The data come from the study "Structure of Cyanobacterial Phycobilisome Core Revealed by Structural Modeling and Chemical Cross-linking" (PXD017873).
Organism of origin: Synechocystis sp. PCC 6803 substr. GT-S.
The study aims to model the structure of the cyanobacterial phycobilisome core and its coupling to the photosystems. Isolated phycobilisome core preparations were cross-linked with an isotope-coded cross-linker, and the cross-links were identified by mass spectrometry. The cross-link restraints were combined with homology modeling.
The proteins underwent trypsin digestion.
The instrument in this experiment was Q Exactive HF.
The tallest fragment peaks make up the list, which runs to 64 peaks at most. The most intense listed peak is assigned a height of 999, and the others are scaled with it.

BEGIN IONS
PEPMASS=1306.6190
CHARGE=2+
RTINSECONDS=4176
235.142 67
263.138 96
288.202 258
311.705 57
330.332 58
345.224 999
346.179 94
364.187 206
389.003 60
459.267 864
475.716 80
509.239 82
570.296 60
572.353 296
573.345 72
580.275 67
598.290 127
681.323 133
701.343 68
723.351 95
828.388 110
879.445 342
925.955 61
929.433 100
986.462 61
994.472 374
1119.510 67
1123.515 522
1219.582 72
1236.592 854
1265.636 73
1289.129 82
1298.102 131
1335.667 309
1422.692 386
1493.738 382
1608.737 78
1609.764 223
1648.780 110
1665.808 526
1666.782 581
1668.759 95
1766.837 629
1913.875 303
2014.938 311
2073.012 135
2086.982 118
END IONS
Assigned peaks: a2 (235.142); b2 (263.138); y2 (288.202); y3 (345.224); b3-H2O (346.179); b3 (364.187); y4 (459.267); b4-H2O (509.239); a5 (570.296); y5 (572.353); b5-H2O (580.275); b5 (598.290); b6-H2O (681.323); y6 (723.351); b7-H2O (828.388); y7 (879.445); b8-H2O (929.433); b9-H2O (986.462); y8 (994.472); b10 (1119.510); y9 (1123.515); b22++ (1219.582); y10 (1236.592); p-NH3++ (1298.102); y11 (1335.667); y12 (1422.692); y13 (1493.738); y14 (1608.737); y15-NH3 (1648.780); y15 (1665.808); y16 (1766.837); y17 (1913.875); y18 (2014.938)
Best match: YVTYATFTGDASVLEDRC[Trioxidation]LNGLR, probable, 90%
Calculated mass: 2611.2224 Da
Matched intensity: 84%
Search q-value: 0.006
Protein: C-phycocyanin beta subunit (cpcB, Q54714)
Species: Synechocystis sp.
Neutral mass: 2611.223 Da
Order not shown by the fragments: Y1-V2, Y4-A5